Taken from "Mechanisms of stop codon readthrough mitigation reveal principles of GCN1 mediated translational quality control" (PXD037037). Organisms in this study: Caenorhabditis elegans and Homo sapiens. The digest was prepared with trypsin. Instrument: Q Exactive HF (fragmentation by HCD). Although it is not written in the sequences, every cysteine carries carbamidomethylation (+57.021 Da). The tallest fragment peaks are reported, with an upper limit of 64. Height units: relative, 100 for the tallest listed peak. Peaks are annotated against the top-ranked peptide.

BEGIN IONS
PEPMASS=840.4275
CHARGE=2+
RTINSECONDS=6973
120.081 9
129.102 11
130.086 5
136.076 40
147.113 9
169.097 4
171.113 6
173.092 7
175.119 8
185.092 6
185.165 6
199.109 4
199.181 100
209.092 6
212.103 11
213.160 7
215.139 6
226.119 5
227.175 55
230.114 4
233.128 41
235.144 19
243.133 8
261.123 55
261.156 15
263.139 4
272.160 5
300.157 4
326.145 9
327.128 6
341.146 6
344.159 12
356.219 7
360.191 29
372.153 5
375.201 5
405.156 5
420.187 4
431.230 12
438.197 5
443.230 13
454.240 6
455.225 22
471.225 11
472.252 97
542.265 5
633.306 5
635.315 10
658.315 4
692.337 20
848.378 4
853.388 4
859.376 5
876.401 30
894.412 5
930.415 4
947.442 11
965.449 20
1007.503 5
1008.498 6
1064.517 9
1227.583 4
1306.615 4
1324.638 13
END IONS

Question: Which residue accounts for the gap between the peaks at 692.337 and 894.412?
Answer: Here the gap is 202.075, a match for tryptophan (W) with oxidation with its residue mass of 202.074.

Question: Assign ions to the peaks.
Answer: 129.102 y1-H2O | 130.086 y1-NH3 | 136.076 imm. Y | 147.113 y1 | 171.113 internal VA | 199.181 a2 | 212.103 internal PN | 215.139 internal IE-CO | 227.175 b2 | 233.128 internal PY-CO | 235.144 internal YV-CO | 243.133 internal IE | 261.123 internal PY | 261.156 y2 | 263.139 internal YV | 326.145 internal PNN | 356.219 b3 | 360.191 internal PYV | 375.201 y3 | 431.230 internal PYVA | 454.240 y4-H2O | 455.225 y4-NH3 | 472.252 y4 | 633.306 internal PYVAW[Oxidation] | 635.315 y5 | 692.337 y6 | 894.412 y7 | 965.449 y8 | 1064.517 y9 | 1227.583 y10 | 1324.638 y11

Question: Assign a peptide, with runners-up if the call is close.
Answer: IIEPYVAW[Oxidation]GYPNNK
P(correct): 90%
Close rivals: -

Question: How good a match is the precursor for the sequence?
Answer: The theoretical m/z is 840.4250, which gives an error of +2.9 ppm.

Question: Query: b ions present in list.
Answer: b2 and b3.

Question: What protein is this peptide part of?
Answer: Large ribosomal subunit protein uL30 (rpl-7, O01802, Caenorhabditis elegans), residues 131 to 144.